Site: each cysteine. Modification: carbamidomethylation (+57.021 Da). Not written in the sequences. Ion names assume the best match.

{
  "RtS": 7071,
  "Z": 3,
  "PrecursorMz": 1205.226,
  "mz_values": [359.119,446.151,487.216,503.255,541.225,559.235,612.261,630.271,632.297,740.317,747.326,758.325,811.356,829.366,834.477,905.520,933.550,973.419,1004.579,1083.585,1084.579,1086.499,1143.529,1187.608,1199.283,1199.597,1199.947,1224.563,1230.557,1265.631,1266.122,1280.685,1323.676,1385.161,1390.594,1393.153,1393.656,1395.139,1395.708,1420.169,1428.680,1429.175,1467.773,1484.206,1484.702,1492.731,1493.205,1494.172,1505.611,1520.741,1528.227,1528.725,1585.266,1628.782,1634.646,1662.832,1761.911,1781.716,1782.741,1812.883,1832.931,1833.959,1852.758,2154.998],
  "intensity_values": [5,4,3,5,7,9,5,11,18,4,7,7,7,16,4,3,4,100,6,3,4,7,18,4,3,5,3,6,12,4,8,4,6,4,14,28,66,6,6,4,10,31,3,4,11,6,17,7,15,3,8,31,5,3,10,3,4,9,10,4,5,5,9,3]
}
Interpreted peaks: 503.255: y4, 632.297: y5 +E, 747.326: y6 +D, 973.419: y8 +PE, 487.216: y8++, 1086.499: y9 +L, 1143.529: y10 +G, 1230.557: y11 +S, 1390.594: y12 +C, 1505.611: y13 +D, 1634.646: y14 +E, 1781.716: y15 +F, 1852.758: y16 +A, 1393.153: y24++, 1428.680: y25++ +A, 1528.227: y27++ +AQ, 359.119: b4, 446.151: b5 +S, 559.235: b6 +L, 630.271: b7 +A, 758.325: b8 +Q, 829.366: b9 +A, 1323.676: b13, 1662.832: b16 +PLE, 1761.911: b17 +V, 1832.931: b18 +A, 1420.169: y25-NH3++, 1484.206: y26-NH3++, 541.225: b6-H2O, 612.261: b7-H2O, 740.317: b8-H2O, 811.356: b9-H2O, 1393.656: y24++ isotope, 1429.175: y25++ isotope, 1484.702: y26-NH3++ isotope
Shortlist:
- GADDSLAQAPLQRPLEVAFEDCSGLPEDEQEAR (99%)
Matched intensity: 73%
Backbone bonds with an ion: 20 of 32
Precursor neutral mass: 3612.656 Da
Stretches of unproven order: G1-D4, P10-R13, P14-E16, P26-E27, Q30-R33

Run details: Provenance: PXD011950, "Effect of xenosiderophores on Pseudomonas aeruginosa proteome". The sample under study is from Pseudomonas aeruginosa PAO1. Experimental condition: strain: PAO1; material: cell lysate; medium: iron-starvation medium. Cleaved with trypsin. Spectrometer: Q Exactive.